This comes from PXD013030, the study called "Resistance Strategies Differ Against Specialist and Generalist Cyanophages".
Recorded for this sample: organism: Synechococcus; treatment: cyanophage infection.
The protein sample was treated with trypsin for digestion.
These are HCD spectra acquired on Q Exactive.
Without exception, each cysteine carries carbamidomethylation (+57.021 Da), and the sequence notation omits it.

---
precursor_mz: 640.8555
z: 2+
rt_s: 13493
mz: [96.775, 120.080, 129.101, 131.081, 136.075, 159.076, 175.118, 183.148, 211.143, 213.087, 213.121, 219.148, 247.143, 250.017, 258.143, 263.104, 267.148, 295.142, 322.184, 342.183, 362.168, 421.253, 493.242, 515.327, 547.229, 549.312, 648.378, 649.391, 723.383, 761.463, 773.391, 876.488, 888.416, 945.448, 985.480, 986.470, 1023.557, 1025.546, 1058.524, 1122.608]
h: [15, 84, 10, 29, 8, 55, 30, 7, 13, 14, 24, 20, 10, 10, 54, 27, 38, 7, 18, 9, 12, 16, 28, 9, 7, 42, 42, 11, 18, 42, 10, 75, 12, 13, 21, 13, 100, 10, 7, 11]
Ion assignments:
* 120.080 = F immonium
* 131.081 = a2
* 159.076 = b2
* 175.118 = y1
* 219.148 = internal VF-CO
* 247.143 = internal VF
* 258.143 = b3
* 322.184 = y2
* 362.168 = internal VFD
* 421.253 = y3
* 549.312 = y4
* 648.378 = y5
* 761.463 = y6
* 876.488 = y7
* 1023.557 = y8
Leading candidate: SAVFDLVQVFR (high)
Modified residues: none | Error: +3.1 ppm | Share of listed intensity explained: 64% | Precursor neutral mass: 1279.696 Da